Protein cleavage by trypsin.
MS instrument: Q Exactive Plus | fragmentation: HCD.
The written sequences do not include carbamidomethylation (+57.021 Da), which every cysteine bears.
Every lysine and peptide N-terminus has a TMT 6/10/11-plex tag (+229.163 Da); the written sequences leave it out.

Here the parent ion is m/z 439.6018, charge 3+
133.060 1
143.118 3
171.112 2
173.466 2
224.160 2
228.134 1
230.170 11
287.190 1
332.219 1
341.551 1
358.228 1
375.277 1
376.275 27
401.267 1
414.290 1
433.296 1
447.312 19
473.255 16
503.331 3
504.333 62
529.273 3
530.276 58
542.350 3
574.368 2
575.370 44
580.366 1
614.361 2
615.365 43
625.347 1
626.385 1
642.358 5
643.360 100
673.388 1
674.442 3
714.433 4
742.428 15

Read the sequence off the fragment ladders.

Charge 3+ and m/z 439.6018 put the neutral mass of the precursor at 1315.784 Da.

y ions, from the C-terminus, starting at water plus a proton (19.018):
y1 376.275: +357.257 = K(+229.16)
y2 447.312: +71.037 = A
y3 504.333: +57.021 = G
y4 575.370: +71.037 = A
y5 674.442: +99.072 = V
The last y ion falls 642.35 short of MH+, which corresponds to a gap (residues unknown)

We read the b series from the N-terminus, starting from a proton (1.007):
b1 287.190: +286.183 = G with the terminal +229.16
b2 358.228: +71.038 = A
b3 473.255: +115.027 = D
b4 530.276: +57.021 = G
b5 643.360: +113.084 = L/I
b6 742.428: +99.068 = V

The match is GADGLVAGAK (calculated mass 1315.787 Da). The masses do not tell L from I, so that choice is not read from the ladders.

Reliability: 99%
Ion assignments:
int GL-28	143.118
int GL	171.112
y(2)(2+)	224.160
int VAG	228.134
tag ion	230.170
b(1)	287.190
b(2)	358.228
y(1)	376.275
y(2)	447.312
b(3)	473.255
y(3)	504.333
b(4)	530.276
y(4)	575.370
a(5)	615.365
b(5)-18	625.347
b(5)	643.360
y(5)	674.442
a(6)	714.433
b(6)	742.428